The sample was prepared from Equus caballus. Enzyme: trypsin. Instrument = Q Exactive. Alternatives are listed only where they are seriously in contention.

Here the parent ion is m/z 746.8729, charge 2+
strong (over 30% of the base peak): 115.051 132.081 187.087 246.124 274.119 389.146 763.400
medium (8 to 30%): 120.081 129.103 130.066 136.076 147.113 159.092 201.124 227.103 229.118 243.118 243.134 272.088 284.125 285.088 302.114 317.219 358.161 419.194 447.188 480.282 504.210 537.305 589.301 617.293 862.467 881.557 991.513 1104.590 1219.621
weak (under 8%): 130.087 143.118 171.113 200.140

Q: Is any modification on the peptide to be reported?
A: No reportable modification.

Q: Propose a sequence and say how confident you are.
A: SWDIEVPEGYGIK
Assignment confidence: almost certain

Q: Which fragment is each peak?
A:
147.113  y1
317.219  y3
480.282  y4
537.305  y5
763.400  y7
862.467  y8
991.513  y9
1104.590  y10
1219.621  y11
274.119  b2
389.146  b3
129.103  y1-H2O
130.087  y1-NH3
246.124  a2
143.118  internal-GI-CO
171.113  internal-GI
201.124  internal-DI-CO
227.103  internal-PE
229.118  internal-DI
243.134  internal-IE
284.125  internal-PEG
302.114  internal-WD
358.161  internal-DIE
447.188  internal-PEGY
504.210  internal-PEGYG
617.293  internal-PEGYGI
136.076  imm. Y
159.092  imm. W